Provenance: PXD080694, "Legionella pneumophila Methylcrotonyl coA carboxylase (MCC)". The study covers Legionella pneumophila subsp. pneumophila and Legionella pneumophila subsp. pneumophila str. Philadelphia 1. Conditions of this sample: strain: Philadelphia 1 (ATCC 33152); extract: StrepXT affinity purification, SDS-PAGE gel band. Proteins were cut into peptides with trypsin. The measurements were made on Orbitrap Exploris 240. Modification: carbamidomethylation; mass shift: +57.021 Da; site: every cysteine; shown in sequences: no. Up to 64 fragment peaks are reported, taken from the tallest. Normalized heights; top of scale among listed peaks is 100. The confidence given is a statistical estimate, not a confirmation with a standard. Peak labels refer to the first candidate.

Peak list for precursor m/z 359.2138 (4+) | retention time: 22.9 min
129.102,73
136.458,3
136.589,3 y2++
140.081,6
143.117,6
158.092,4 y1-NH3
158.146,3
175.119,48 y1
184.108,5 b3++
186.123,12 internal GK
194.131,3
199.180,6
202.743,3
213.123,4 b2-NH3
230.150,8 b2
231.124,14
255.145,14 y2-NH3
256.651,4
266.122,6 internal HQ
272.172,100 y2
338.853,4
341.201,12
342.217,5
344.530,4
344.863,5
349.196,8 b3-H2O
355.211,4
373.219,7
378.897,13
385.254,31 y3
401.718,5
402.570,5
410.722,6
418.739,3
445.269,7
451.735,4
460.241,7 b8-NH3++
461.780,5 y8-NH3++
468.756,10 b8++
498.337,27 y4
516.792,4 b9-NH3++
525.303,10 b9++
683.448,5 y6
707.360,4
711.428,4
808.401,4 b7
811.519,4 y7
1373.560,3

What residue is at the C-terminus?
Arginine (R)

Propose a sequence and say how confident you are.
TKHQQQGKLLPR (98%)

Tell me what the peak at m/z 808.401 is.
m/z 808.401 is due to b7, that is, the first 7 residues (TKHQQQG), charge 1+.